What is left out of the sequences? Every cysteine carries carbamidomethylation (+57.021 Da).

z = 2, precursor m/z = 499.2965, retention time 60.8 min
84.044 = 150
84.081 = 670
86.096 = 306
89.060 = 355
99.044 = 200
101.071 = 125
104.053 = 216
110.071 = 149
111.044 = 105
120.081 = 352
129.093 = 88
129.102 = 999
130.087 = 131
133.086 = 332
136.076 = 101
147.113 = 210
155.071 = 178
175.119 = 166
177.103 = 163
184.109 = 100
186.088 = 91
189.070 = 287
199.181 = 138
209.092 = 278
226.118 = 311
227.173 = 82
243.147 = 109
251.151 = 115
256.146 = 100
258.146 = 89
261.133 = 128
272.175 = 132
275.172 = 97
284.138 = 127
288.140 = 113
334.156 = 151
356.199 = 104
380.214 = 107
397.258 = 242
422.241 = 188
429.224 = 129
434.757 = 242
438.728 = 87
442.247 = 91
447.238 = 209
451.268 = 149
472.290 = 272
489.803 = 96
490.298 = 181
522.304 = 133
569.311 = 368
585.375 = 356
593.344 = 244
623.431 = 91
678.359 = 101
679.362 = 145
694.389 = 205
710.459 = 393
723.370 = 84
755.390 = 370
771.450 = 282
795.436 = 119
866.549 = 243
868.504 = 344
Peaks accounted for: 147.113: y1 +K, 397.258: y3 +HL, 623.431: y5 +LI, 710.459: y6 +S, 866.549: y8 +GV, 189.070: b2 +MG, 288.140: b3 +V, 129.102: y1-H2O, 130.087: y1-NH3, 490.298: precursor-H2O^2, 84.081: Imm-K-NH3, 86.096: Imm-L/I, 104.053: Imm-M, 110.071: Imm-H
Leading candidate: MGVSLIHLK, almost certain
Modified residues: none
Calculated monoisotopic mass: 996.5790 Da
Precursor error: -0.6 ppm
Explained intensity: 32%
Source protein: ER degradation-enhancing alpha-mannosidase-like protein 3 (EDEM3, Q9BZQ6)
Organism: Homo sapiens
Measured neutral mass: 996.578 Da
Residues the ladder does not order: H7-L8
Apparently also in the isolation window: NKWFFQK, charge 2, m/z 499.27; its peaks: 243.147: b2, 275.172: y2, 422.241: y3, 429.224: b3, 569.311: y4, 723.370: b5, 755.390: y5

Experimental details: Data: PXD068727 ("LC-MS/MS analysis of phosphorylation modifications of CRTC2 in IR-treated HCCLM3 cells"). Sample from Homo sapiens. Experimental condition: strain: HCCLM3; material: cells; treatment: ionizing irradiation; extract: CRTC2 pull-down, tryptic digest. Digestion protease: trypsin. The fragmentation method was HCD, and the measurements were made on Orbitrap Eclipse.